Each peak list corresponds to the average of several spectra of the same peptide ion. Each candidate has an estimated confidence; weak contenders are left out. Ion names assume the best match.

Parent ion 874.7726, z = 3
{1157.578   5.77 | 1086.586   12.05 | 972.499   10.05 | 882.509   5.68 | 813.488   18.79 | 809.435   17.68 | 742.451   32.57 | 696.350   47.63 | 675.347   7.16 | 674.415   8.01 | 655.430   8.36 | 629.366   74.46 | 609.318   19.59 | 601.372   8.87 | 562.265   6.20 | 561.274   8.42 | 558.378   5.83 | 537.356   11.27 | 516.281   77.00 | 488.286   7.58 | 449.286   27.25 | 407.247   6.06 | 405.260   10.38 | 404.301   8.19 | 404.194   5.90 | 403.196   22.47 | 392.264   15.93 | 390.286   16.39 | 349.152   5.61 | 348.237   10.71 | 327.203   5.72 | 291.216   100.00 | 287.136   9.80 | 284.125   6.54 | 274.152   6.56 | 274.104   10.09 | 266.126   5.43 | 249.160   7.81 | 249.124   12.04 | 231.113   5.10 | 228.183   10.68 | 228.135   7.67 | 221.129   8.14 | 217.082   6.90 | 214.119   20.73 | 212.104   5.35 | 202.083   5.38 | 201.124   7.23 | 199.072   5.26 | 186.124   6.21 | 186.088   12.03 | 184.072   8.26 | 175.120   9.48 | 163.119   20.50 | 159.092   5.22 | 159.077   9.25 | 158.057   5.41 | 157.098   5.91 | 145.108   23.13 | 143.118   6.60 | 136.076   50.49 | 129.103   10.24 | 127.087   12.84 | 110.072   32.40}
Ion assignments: {"136.076": "Y immonium", "145.108": "whole tag", "159.077": "internal AS", "186.088": "internal GQ", "199.072": "internal SE-H2O", "201.124": "internal IS", "217.082": "internal SE", "221.129": "internal FT-CO", "231.113": "internal FT-H2O", "249.124": "internal FT", "274.104": "internal SEG", "274.152": "b1", "287.136": "internal TGQ", "291.216": "y1", "349.152": "internal GQY", "392.264": "y2", "403.196": "b2", "404.194": "b2 isotope", "449.286": "y3", "488.286": "a3", "516.281": "b3", "601.372": "a4", "609.318": "y4", "629.366": "b4", "696.350": "y5", "742.451": "b5", "809.435": "y6", "813.488": "b6", "882.509": "b7-H2O", "972.499": "y7", "1086.586": "b9", "1157.578": "y9"}
Top candidate: (+144.10)-EELIIASEGMFTGQYISC(+57.02)GTK(+144.10)
Match confidence: 99%
Chemical formula: C109[13C]6H184N26[15N]2O37S2; Calculated mass: 2621.2961 Da; Cleavages seen: 15 of 20

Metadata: The sample was prepared from Plasmodium falciparum. Fragmentation mode: HCD.